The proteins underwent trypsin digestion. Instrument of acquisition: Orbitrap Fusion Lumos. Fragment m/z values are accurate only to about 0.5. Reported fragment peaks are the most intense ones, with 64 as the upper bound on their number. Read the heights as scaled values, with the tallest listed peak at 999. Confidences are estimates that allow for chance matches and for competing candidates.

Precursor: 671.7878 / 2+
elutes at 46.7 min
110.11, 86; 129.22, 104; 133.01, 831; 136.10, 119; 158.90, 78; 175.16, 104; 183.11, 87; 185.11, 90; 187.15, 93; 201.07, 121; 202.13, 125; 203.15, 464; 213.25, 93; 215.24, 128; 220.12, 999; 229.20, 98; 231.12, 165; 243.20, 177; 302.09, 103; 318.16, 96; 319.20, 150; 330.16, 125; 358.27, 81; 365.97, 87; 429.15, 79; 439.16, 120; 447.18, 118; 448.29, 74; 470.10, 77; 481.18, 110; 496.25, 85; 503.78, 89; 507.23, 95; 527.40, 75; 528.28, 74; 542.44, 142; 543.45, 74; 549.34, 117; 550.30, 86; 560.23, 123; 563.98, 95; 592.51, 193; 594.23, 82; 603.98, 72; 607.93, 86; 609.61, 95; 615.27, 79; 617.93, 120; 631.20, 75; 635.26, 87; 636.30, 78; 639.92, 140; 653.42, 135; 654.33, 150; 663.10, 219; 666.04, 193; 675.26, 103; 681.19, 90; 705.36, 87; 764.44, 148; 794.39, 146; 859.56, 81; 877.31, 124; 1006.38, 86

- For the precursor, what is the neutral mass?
  The neutral mass is 1341.561 Da, from (m/z − 1.00728) × 2.

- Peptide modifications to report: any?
  Modifications to report: none.

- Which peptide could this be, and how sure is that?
  IEDSDYATEVSN [0.99]

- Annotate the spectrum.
  133.01 (y1) | 136.10 (imm(Y)) | 202.13 (y2-H2O) | 203.15 (y2-NH3) | 215.24 (a2) | 220.12 (y2) | 243.20 (b2) | 319.20 (y3) | 330.16 (a3) | 358.27 (b3) | 549.34 (y5) | 560.23 (b5) | 663.10 (parent-H2O^2) | 705.36 (b6-H2O) | 794.39 (b7) | 877.31 (b8-H2O) | 1006.38 (b9-H2O)

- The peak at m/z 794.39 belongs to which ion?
  Assignment for m/z 794.39: b7, i.e. the first 7 residues (IEDSDYA), charge 1+.

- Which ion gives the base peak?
  What appears at m/z 220.12 is y2, namely the last 2 residues (SN), charge 1+.